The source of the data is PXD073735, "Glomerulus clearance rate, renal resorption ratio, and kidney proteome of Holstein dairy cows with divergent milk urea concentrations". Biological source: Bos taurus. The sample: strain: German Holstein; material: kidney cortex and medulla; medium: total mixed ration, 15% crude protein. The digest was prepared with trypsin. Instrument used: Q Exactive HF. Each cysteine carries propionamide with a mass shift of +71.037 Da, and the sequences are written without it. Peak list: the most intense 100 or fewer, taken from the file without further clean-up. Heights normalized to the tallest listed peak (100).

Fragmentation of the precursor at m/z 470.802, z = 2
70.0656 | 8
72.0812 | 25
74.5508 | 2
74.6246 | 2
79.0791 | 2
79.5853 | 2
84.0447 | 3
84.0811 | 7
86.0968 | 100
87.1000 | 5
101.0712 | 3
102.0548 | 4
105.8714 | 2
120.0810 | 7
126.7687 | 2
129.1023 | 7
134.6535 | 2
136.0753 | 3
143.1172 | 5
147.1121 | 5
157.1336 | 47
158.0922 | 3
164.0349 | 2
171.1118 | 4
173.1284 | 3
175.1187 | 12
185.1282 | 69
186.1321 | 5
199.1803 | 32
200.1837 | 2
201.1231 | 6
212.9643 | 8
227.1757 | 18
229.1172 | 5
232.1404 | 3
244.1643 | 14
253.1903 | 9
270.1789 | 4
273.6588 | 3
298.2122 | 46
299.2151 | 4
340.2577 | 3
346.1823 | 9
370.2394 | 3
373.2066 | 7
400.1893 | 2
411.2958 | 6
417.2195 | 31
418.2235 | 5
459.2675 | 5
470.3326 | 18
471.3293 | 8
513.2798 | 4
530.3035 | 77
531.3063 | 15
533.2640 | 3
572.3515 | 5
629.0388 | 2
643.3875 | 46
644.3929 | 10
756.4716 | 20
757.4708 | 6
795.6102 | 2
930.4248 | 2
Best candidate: ALLILANGR
Probability: 0.99
Competing matches: none in contention
Chemical formula: C42H77N13O11; Monoisotopic mass: 939.5866 Da; Bond coverage: 7 of 8
Fragment annotation:
| m/z | ion |
|---|---|
| 86.0968 | imm(L/I) |
| 87.1000 | imm(L/I) isotope |
| 157.1336 | a2 |
| 158.0922 | y1-NH3 |
| 175.1187 | y1 |
| 185.1282 | b2 |
| 186.1321 | b2 isotope |
| 199.1803 | internal LL-CO |
| 200.1837 | internal LL-CO isotope |
| 227.1757 | internal LL |
| 232.1404 | y2 |
| 298.2122 | b3 |
| 299.2151 | b3 isotope |
| 340.2577 | internal LLI |
| 346.1823 | y3 |
| 400.1893 | y4-NH3 |
| 411.2958 | b4 |
| 417.2195 | y4 |
| 418.2235 | y4 isotope |
| 513.2798 | y5-NH3 |
| 530.3035 | y5 |
| 531.3063 | y5 isotope |
| 643.3875 | y6 |
| 644.3929 | y6 isotope |
| 756.4716 | y7 |
| 757.4708 | y7 isotope |